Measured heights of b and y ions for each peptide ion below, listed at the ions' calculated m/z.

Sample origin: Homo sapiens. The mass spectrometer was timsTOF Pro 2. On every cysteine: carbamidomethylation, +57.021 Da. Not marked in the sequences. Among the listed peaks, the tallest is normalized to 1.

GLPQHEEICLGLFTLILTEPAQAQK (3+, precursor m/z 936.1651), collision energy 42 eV
275.171[0.271] y2
474.267[0.670] y4
532.745[0.659] b9++
589.287[0.271] b10++
606.353[1.000] y11++
617.798[0.529] b11++
642.357[0.706] y6
674.340[0.459] b12++
747.874[0.447] b13++
791.368[0.118] b7
798.398[0.635] b14++
854.940[0.624] b15++
872.447[0.494] y8
904.452[0.294] b8
985.531[0.812] y9
1018.548[0.282] b18++
1098.615[0.529] y10
1131.596[0.694] b20++
1177.567[0.153] b10
1211.699[0.435] y11
1234.589[0.294] b11
1347.673[0.318] b12
1595.789[0.129] b14

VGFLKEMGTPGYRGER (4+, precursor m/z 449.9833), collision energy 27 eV
361.183[0.433] y3
369.188[0.940] y6++
417.250[0.164] b4
417.714[1.000] y7++
496.749[0.911] y9++
562.269[0.791] y10++
626.791[0.612] y11++
680.347[0.149] y5
690.838[0.149] y12++
737.369[0.149] y6
834.422[0.149] y7
935.469[0.328] y8
1123.531[0.597] y10

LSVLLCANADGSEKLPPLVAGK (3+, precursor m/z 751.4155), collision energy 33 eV
275.171[0.524] y3
300.192[0.339] b3
341.218[0.444] y7++
374.240[0.339] y4
413.276[0.202] b4
526.360[0.177] b5
569.845[0.137] y11++
584.377[0.387] y6
598.356[0.274] y12++
655.869[0.936] y13++
681.429[0.427] y7
691.388[0.194] y14++
748.409[0.306] y15++
783.928[0.363] y16++
794.513[0.194] y8
863.943[1.000] y17++
883.461[0.226] b17++
920.485[0.379] y18++
922.608[0.105] y9
942.508[0.081] b9
977.027[0.444] y19++
1026.562[0.355] y20++
1070.078[0.557] y21++
1195.704[0.476] y12
1310.731[0.242] y13
1381.769[0.314] y14

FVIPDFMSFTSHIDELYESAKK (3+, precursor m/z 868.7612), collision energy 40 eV
247.144[1.000] b2
275.208[0.190] y2
346.245[0.245] y3
360.228[0.435] b3
433.277[0.130] y4
457.281[0.168] b4
562.320[0.065] y5
666.843[0.560] y11++
725.383[0.435] y6
760.883[0.054] y13++
761.874[0.120] b13++
838.467[0.054] y7
850.417[0.054] b7
877.933[0.147] y15++
940.450[0.120] b16++
943.454[0.288] y16++
967.509[0.120] y8
1016.988[0.250] y17++
1074.501[0.114] y18++
1082.536[0.190] y9
1084.517[0.429] b9
1123.028[0.679] y19++
1165.538[0.114] b20++
1179.570[0.342] y20++
1195.620[0.065] y10
1229.104[0.228] y21++
1229.585[0.277] b21++
1332.679[0.141] y11
1419.711[0.304] y12
1520.759[0.130] y13
1522.740[0.125] b13

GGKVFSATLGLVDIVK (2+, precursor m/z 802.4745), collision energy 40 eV
243.145[0.329] b3
342.214[0.712] b4
359.265[0.658] y3
474.292[0.411] y4
489.282[0.479] b5
573.361[0.329] y5
576.314[0.589] b6
647.351[0.616] b7
686.445[0.425] y6
743.466[0.315] y7
861.483[0.151] b9
918.504[0.534] b10
957.598[0.794] y9
1028.635[0.479] y10
1031.588[0.164] b11
1115.667[0.288] y11
1130.657[0.589] b12
1245.684[1.000] b13
1262.735[0.151] y12
1361.804[0.301] y13
1457.836[0.356] b15

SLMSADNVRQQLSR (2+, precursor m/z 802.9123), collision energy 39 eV
332.164[0.442] b3
419.196[0.192] b4
503.294[1.000] y4
605.260[0.192] b6
631.352[0.481] y5
719.303[0.461] b7
1273.661[0.385] y11
1430.706[0.731] b13

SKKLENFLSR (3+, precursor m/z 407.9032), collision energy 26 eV
262.151[0.291] y2
344.229[0.405] b3
350.703[0.291] b6++
375.235[0.924] y3
457.313[0.342] b4
503.788[1.000] y8++
522.303[0.747] y4
636.346[0.392] y5
765.389[0.291] y6
847.467[0.329] b7
878.473[0.848] y7
1006.568[0.519] y8

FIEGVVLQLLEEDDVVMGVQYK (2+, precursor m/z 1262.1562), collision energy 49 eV
310.176[0.761] y2
438.235[0.418] y3
447.224[0.164] b4
537.303[0.358] y4
546.292[0.776] b5
594.325[1.000] y5
645.361[0.358] b6
725.365[0.716] y6
758.445[0.463] b7
824.433[0.478] y7
886.503[0.149] b8
999.587[0.821] b9
1038.529[0.567] y9
1112.671[0.567] b10
1153.556[0.373] y10
1241.714[0.657] b11
1282.598[0.149] y11
1370.757[0.418] b12
1411.641[0.328] y12
1524.725[0.463] y13
1637.809[0.358] y14

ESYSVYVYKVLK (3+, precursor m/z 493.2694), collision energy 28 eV
359.265[0.556] y3
375.250[0.968] y6++
456.781[0.730] y7++
487.360[0.730] y4
650.424[1.000] y5
749.492[0.905] y6
912.555[0.413] y7
1098.656[0.444] y9